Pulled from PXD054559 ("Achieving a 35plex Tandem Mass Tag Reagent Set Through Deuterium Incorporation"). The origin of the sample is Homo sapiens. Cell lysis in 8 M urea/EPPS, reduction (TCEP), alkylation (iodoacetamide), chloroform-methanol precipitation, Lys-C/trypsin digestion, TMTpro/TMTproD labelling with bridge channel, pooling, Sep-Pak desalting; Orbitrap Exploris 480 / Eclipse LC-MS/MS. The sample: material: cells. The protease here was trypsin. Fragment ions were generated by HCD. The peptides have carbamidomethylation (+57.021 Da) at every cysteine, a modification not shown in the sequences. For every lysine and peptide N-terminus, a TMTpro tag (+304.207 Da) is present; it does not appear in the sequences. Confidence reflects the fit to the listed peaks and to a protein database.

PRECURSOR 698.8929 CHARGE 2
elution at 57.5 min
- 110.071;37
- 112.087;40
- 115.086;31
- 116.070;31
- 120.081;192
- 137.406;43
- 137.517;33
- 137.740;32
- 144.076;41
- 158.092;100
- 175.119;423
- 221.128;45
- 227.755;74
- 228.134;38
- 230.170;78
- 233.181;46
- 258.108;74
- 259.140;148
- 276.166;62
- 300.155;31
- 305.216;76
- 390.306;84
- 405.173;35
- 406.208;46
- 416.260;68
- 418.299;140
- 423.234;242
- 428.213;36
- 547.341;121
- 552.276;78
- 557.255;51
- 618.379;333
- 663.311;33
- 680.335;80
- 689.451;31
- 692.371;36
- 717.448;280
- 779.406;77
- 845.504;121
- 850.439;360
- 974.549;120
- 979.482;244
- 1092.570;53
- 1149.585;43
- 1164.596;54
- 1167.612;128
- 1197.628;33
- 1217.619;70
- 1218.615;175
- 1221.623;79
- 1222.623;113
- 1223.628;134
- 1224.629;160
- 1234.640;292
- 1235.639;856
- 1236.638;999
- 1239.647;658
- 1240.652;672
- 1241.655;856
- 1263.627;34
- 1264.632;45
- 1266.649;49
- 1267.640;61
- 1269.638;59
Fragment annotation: 175.119 = y1 +R; 276.166 = y2 +T; 423.234 = y3 +F; 552.276 = y4 +E; 680.335 = y5 +Q; 779.406 = y6 +V; 850.439 = y7 +A; 979.482 = y8 +E; 418.299 = b1 +I; 547.341 = b2 +E; 618.379 = b3 +A; 717.448 = b4 +V; 845.504 = b5 +Q; 974.549 = b6 +E; 158.092 = y1-17; 259.140 = y2-17; 406.208 = y3-17; 663.311 = y5-17; 390.306 = a1; 689.451 = a4; 300.155 = EAV internal; 405.173 = QEF internal; 428.213 = EAVQ internal; 112.087 = imm. R-17; 120.081 = imm. F; 305.216 = intact tag
Top hit: IEAVQEFTR (99%)
PTMs: only the fixed ones | Chemical formula: C56[13C]7H102N14[15N]2O19 | Precursor mass error: +2.1 ppm | Matched intensity: 36% | Bond coverage: 8 of 8 | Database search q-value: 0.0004 | Neutral mass: 1395.771 Da